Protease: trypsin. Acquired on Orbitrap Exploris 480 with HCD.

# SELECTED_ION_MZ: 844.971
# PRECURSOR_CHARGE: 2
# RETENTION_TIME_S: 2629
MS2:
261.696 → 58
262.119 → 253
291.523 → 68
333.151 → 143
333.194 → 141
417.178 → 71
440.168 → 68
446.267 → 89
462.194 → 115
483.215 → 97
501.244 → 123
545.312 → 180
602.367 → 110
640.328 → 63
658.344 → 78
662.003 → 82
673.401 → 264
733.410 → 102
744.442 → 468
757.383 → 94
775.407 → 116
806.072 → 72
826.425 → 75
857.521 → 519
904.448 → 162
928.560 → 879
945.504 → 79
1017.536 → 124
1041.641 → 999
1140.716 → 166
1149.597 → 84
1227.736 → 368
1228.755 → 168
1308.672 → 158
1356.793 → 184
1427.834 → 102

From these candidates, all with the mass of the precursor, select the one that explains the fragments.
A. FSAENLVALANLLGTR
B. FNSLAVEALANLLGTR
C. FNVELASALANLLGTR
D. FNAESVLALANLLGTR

The answer is D, FNAESVLALANLLGTR.

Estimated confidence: 99%
Assigned peaks: b2 262.12, b3 333.15, y3 333.19, y4 446.27, b4 462.19, y6 673.40, y7 744.44, y8 857.52, y9 928.56, b9 945.50, y10 1041.64, y11 1140.72, y12 1227.74, y13 1356.79, y14 1427.83
Another precursor seems to contribute: GLVEQMVNDQLGSFLEETPMVAK/3 at m/z 845.75, with y5 545.31, y7 775.41, y8 904.45, y9 1017.54